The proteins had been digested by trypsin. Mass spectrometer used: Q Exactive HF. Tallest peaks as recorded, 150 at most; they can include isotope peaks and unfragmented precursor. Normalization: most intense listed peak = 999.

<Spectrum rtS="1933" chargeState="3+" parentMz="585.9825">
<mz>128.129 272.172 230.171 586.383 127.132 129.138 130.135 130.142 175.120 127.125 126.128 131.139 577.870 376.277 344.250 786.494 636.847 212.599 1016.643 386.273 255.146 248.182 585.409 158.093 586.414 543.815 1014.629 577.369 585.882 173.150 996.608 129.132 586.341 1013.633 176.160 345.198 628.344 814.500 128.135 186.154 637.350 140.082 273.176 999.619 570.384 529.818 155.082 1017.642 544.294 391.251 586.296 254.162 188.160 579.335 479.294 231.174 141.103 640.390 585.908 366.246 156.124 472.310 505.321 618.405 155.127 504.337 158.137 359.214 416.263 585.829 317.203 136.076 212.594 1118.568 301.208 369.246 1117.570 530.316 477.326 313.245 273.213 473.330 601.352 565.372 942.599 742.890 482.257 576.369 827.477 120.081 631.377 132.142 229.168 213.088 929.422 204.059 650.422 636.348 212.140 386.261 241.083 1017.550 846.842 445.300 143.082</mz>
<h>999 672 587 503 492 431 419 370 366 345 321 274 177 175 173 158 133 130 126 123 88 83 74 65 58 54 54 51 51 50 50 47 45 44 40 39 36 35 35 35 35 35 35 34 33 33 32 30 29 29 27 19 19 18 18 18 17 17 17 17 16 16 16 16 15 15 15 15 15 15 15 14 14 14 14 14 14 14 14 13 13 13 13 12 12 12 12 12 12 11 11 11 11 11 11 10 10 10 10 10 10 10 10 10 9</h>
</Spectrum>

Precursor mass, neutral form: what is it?
Neutral mass: 1754.926 Da; formula: (m/z − 1.00728) × 3.

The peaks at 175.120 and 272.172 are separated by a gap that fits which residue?
The residue matching the gap of 97.052 is proline (P), residue mass 97.053.

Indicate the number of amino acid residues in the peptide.
Residue count: 12.

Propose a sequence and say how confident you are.
[+229.1629]-SGK[+229.1629]PEEADPDPR - near certain

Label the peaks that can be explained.
reporter ion (126.128), reporter ion (127.125), reporter ion (127.132), reporter ion (128.129), reporter ion (128.135), reporter ion (129.132), reporter ion (129.138), reporter ion (130.135), reporter ion (130.142), reporter ion (131.139), reporter ion M+1 (132.142), y1-NH3 (158.093), y1 (175.120), tag ion (230.171), tag ion M+1 (231.174), y2-H2O (254.162), y2-NH3 (255.146), y2 (272.172), y2 M+1 (273.176), b1 (317.203), b3^2+ (366.246), b5^2+ (479.294), b6^2+ (543.815), b7^2+ (579.335), b8^2+ (636.847), b8^2+ M+1 (637.350), b10^2+ (742.890)

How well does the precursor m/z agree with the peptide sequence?
The error is +3.0 ppm relative to the theoretical m/z of 585.9808.

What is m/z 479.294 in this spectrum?
m/z 479.294: b5^2+, the first 5 residues (SGKPE), charge 2+.